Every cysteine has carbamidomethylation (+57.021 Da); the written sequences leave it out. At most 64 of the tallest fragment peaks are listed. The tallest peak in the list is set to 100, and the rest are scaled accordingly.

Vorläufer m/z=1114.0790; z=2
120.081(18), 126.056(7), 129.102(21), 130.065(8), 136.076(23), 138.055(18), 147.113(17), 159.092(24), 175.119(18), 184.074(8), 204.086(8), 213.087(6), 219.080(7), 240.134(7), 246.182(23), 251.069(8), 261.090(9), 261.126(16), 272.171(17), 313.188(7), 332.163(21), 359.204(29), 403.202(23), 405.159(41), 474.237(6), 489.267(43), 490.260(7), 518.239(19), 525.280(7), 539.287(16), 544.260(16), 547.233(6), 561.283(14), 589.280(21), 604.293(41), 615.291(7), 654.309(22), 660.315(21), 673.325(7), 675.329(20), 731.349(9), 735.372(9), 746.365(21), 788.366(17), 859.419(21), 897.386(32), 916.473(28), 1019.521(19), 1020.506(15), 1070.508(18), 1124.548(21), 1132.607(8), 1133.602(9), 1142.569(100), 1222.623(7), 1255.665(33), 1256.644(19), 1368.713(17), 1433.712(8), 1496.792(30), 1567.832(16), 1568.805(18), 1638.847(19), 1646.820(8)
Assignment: WAM(ox)LAAAGAIIPEGLAAN(deam)GADVK (likely); W(ox)AMLAAAGAIIPEGLAAN(deam)GADVK (unlikely)
Too few site-determining ions to place the modification firmly.
Precursor neutral mass: 2226.143 Da
Fragment annotation (top candidate):
147.113,y1 +K
246.182,y2 +V
489.267,y5 +GAD
604.293,y6 +N(deam)
675.329,y7 +A
746.365,y8 +A
916.473,y10 +GL
1142.569,y12 +PE
1255.665,y13 +I
1496.792,y16 +GAI
1567.832,y17 +A
1638.847,y18 +A
405.159,b3 +WAM(ox)
518.239,b4 +L
589.280,b5 +A
660.315,b6 +A
731.349,b7 +A
788.366,b8 +G
859.419,b9 +A
1368.713,b14
129.102,y1-H2O
1124.548,y12-H2O
525.280,b5-CH4SO
561.283,a5
219.080,internal-AM(ox)
261.126,internal-M(ox)L
313.188,internal-AGAI
332.163,internal-AM(ox)L
403.202,internal-AM(ox)LA
159.092,immonium W

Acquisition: Sampled organism(s): Chlorella vulgaris. The sample: material: whole cells; treatment: spark discharge; extract: pellet; time: directly processed. The protease used was trypsin. MS instrument: Q Exactive | fragmentation: HCD.